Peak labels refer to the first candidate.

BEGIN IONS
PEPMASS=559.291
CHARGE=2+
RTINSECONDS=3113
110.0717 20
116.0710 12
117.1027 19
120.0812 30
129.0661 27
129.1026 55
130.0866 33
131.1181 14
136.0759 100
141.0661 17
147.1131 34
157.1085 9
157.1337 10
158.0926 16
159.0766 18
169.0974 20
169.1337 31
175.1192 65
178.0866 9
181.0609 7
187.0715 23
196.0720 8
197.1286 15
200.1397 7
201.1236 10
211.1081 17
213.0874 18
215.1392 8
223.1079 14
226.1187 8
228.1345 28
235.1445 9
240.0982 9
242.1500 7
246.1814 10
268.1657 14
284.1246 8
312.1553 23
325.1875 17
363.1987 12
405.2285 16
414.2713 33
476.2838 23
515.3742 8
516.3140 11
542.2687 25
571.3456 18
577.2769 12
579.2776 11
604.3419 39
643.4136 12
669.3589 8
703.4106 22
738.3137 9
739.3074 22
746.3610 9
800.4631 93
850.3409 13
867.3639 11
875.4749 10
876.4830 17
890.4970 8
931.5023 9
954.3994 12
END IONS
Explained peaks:
- 157.1085: y1-H2O
- 158.0926: y1-NH3
- 159.0766: a2
- 175.1192: y1
- 187.0715: b2
- 325.1875: int PVQ
- 363.1987: y3
- 476.2838: y4
- 604.3419: y5
- 703.4106: y6
- 800.4631: y7
- 931.5023: y8
Sequences that fit:
1. GEMPVQLTSR (near certain)
Calculated monoisotopic mass: 1116.5597 Da; Matched intensity: 27%; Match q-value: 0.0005; Protein's organism: Mus musculus

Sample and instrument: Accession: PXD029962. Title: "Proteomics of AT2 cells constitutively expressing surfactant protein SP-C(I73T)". The biological source of the sample is Mus musculus. Sample details: strain: C57BL/6J; material: isolated lung alveolar type 2 cells; genotype: Sftpc I73T knock-in with Emc3 deletion in AT2 cells (I73T/CreERT;Emc3 flox/flox). The digestion used trypsin. Fragmentation by HCD; spectra measured on Q Exactive HF.